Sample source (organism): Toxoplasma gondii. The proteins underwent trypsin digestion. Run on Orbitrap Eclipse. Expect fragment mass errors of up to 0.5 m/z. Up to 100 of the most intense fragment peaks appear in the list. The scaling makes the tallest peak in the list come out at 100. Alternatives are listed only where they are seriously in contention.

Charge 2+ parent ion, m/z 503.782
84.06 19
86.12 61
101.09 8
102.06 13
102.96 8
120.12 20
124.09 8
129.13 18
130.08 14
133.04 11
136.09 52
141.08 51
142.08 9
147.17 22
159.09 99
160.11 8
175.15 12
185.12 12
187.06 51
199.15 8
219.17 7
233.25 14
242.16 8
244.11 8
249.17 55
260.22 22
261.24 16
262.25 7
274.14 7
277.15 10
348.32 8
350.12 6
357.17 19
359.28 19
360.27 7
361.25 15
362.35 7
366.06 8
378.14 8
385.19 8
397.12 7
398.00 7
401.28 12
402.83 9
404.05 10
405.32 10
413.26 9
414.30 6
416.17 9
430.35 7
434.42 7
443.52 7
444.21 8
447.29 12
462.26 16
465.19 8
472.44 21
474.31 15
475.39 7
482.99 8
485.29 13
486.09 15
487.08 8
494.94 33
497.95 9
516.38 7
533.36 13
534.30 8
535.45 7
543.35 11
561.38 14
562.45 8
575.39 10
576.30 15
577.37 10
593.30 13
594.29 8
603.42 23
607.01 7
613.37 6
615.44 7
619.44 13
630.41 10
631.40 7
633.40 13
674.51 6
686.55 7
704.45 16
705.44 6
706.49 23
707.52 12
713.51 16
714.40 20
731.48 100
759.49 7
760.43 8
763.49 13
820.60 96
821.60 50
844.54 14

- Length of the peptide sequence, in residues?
  10 residues long.

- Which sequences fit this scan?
    GEGGSFLVLK (very high)

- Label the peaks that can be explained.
  86.12  imm L/I
120.12  imm F
129.13  y1-H2O
147.17  y1
159.09  a2
187.06  b2
242.16  y2-H2O
244.11  b3
260.22  y2
359.28  y3
472.44  y4
494.94  prec-H2O 2+
619.44  y5
630.41  b7-H2O
706.49  y6
707.52  y6 isotope
763.49  y7
820.60  y8
821.60  y8 isotope

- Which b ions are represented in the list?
  b2 and b3.